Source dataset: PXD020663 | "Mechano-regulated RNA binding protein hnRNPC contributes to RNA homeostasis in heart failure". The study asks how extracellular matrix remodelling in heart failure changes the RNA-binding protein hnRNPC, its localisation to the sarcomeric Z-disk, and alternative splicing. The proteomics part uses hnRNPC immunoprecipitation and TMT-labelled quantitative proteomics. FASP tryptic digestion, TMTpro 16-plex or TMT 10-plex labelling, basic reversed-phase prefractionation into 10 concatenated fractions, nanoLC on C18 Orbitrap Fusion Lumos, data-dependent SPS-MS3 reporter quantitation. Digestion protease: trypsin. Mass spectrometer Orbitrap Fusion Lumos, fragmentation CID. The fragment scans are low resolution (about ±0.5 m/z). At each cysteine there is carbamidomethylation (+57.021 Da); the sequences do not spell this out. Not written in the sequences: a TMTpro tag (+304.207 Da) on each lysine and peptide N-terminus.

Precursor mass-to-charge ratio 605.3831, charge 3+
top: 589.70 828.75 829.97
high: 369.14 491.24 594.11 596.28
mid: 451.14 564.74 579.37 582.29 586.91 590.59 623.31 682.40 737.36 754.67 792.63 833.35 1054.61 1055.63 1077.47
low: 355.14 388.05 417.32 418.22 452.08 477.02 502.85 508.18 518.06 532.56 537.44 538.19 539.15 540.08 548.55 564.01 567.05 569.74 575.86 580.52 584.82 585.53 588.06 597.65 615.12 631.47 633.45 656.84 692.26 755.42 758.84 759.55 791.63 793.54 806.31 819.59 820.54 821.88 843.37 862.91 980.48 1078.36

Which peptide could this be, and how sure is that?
{"KPFPIGDK": "95%"}

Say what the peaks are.
596.28 -> b5++; 491.24 -> b3++ or y6++; 369.14 -> y4++ or b1++; 623.31 -> y3; 451.14 -> y1; 833.35 -> y5; 682.40 -> b7++; 737.36 -> b1; 1077.47 -> y7; 452.08 -> y1 isotope; 417.32 -> y5++; 1078.36 -> y7 isotope; 980.48 -> y6

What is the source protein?
Actin-binding LIM protein 3 (ABLIM3, O94929), residues 113 to 120.

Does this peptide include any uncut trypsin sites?
No, none.

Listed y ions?
y1, y3, y5, y6 and y7.